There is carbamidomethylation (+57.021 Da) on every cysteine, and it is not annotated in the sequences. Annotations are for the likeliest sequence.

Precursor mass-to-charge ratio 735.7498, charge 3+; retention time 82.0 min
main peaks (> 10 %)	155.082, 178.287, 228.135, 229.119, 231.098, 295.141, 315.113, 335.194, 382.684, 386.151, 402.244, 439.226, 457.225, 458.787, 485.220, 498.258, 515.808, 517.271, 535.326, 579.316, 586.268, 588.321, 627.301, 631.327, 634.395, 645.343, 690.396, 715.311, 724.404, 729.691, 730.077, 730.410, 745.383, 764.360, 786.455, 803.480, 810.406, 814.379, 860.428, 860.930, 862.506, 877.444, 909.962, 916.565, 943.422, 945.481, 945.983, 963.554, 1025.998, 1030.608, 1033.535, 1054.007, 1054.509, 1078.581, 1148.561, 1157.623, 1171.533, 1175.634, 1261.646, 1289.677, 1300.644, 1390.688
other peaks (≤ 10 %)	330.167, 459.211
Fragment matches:
330.167: TDL internal
402.244: b7++
458.787: b8++
515.808: b9++
535.326: y4+
579.316: y10-H2O++
588.321: y10++
634.395: y5+
645.343: y11++
690.396: b6+
730.077: precursor-NH3+++
730.410: precursor-NH3+++ M+1
786.455: b7-NH3+
803.480: b7+
862.506: y7+
916.565: b8+
963.554: y8+
1030.608: b9+
1078.581: y9+
1157.623: y10-H2O+
1175.634: y10+
1289.677: y11+
Assignment: QHITPILINPDTDLVQFLK (99%)
Modifications: none
Molecular formula: C102H165N25O29
Backbone bonds with an ion: 9 of 18
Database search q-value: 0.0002
Protein: Polyphosphate kinase (ppk, P0A7B2)
Location: 133-151
Order taken from the database: Q1-I6, D13-L14, Q16-K19

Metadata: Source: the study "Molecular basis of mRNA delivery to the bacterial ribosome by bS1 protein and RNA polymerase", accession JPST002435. The biological source of the sample is Escherichia coli. Recorded for this sample: fraction: peptide SEC fraction 8. Proteins were proteolysed with trypsin. MS2 spectra: HCD, acquired on Orbitrap Fusion Lumos.